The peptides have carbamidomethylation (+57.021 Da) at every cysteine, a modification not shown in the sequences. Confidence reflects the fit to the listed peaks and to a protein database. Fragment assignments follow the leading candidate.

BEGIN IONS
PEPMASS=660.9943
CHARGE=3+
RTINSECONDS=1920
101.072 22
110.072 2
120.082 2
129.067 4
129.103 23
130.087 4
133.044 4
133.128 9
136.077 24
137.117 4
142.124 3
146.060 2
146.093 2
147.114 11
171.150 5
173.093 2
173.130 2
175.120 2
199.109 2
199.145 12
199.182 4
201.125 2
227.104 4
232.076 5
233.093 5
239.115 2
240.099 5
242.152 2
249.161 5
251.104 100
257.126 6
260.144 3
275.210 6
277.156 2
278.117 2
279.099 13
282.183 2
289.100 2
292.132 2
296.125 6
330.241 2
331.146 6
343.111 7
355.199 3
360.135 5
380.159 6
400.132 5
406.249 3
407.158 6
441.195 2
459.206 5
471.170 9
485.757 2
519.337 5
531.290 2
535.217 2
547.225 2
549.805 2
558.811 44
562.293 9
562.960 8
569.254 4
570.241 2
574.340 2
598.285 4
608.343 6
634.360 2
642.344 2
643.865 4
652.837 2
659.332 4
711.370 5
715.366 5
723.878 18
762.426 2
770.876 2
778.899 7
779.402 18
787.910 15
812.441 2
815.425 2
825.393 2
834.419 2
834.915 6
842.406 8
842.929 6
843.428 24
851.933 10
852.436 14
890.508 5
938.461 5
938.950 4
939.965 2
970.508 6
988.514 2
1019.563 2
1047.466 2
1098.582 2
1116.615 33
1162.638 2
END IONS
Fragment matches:
ion	m/z
Imm-Q	101.072
y1-H2O	129.103
y1-NH3	130.087
Imm-C(cam)	133.044
Imm-Y	136.077
y1	147.114
internal-PE-CO	199.109
internal-PE	227.104
internal-CA	232.076
a2	251.104
internal-QQ	257.126
internal-MK	260.144
y2	275.210
b2	279.099
internal-QC	289.100
internal-YQ	292.132
internal-CAV	331.146
internal-PEK	355.199
internal-QCA	360.135
y3	406.249
b3	407.158
internal-QCAV	459.206
y4	519.337
b4	535.217
y9-H2O 2+	549.805
y9 2+	558.811
internal-PEKQD	598.285
y10 2+	608.343
y5	634.360
y11 2+	643.865
internal-PEKQDI	711.370
y12-NH3 2+	715.366
y12 2+	723.878
y6	762.426
y13-H2O 2+	778.899
y13-NH3 2+	779.402
y13 2+	787.910
y14-H2O 2+	842.929
y14-NH3 2+	843.428
y14 2+	851.933
y14 2+ iso1	852.436
y7	890.508
y8	1019.563
y9	1116.615
Putative peptide: DYQQCAVPEKQDIMKK
Certainty: 0.99
Chemical formula: C84H137N23O28S2; Calculated mass: 1979.9445 Da; Mass error: +8.4 ppm; Intensity explained: 71%; Bonds covered: 14 of 15; Protein: AMSH-like protease (STAMBPL1, Q96FJ0); Residues: 94-109; Species: Homo sapiens; Measured neutral mass: 1979.961 Da; Order not fixed by the main ion series: D1-Y2

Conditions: The sample derives from Homo sapiens. Proteolysis: trypsin. The peptide ions were fragmented by HCD.